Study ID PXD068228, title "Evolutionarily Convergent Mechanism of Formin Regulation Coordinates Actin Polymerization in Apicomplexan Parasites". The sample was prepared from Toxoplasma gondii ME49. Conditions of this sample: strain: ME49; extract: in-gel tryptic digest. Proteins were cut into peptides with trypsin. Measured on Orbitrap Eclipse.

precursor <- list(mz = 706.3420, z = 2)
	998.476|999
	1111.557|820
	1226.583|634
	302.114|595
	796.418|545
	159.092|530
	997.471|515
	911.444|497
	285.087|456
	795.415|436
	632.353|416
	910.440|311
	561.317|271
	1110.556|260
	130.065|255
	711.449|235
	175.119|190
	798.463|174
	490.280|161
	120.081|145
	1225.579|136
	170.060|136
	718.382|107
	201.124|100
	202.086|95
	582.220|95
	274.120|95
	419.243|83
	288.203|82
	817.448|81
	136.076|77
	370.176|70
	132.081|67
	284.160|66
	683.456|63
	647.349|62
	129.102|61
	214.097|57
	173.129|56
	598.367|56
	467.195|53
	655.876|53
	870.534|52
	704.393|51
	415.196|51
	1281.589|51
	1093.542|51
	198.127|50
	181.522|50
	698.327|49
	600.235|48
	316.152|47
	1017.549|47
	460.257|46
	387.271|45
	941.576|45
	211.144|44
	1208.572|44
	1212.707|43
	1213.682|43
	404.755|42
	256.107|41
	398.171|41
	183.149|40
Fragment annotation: 175.119 is y1 +R, 288.203 is y2 +L, 419.243 is y3 +M, 490.280 is y4 +A, 561.317 is y5 +A, 632.353 is y6 +A, 795.415 is y7 +Y, 910.440 is y8 +D, 997.471 is y9 +S, 1110.556 is y10 +L, 1225.579 is y11 +D, 302.114 is b2 +WD, 415.196 is b3 +L, 1093.542 is y10-NH3, 1208.572 is y11-NH3, 274.120 is a2, 316.152 is DLS internal, 136.076 is immonium Y, 159.092 is immonium W
Proposed sequence: WDLSDYAAAMLR
ID confidence: 90%
Formula: C63H94N16O19S
Monoisotopic mass: 1410.6602 Da
Mass error: +6.6 ppm
Share of listed intensity explained: 39%
Backbone bonds with an ion: 11 of 11
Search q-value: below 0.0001
Protein: Helicase associated domain (Ha2) protein (TGME49_318440, A0A125YMN8)
Position in protein: 1217-1228
Taxon: Toxoplasma gondii
Neutral mass: 1410.669 Da
Residues whose order the peaks leave open: none